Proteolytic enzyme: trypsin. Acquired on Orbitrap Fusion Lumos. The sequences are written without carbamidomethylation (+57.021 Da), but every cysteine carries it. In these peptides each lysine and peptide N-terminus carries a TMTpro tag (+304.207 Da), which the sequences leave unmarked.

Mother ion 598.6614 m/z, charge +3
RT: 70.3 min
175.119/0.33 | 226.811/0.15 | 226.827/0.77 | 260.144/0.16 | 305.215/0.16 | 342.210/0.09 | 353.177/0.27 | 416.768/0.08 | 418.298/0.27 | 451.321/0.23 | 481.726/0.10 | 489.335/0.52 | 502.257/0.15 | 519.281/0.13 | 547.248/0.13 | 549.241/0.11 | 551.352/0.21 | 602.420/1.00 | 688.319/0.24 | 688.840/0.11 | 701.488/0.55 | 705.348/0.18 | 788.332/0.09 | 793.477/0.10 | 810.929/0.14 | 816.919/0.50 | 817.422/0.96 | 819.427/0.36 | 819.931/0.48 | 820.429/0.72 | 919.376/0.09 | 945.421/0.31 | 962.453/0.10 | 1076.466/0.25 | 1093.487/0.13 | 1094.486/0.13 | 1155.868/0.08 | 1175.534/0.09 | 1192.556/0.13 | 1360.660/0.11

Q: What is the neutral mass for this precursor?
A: From (m/z − 1.00728) × 3 we get 1792.962 Da.

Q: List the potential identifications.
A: LALVMGAEGEGMRR 99%

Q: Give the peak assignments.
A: y1 = 175.119 | y4^2+ = 260.144 | cleaved tag = 305.215 | y6^2+ = 353.177 | b1 = 418.298 | y9^2+ = 481.726 | b2 = 489.335 | y4-17 = 502.257 | y4 = 519.281 | y10^2+ = 547.248 | b3 = 602.420 | y6-17 = 688.319 | y13^2+ = 688.840 | b4 = 701.488 | y6 = 705.348 | y9-17 = 945.421 | y9 = 962.453 | y10-17 = 1076.466 | y10 = 1093.487 | y10 M+1 = 1094.486 | y11-17 = 1175.534 | y11 = 1192.556

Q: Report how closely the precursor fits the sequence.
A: Theory gives m/z 598.6610; the error is then +0.6 ppm.

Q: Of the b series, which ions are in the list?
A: b1, b2, b3 and b4.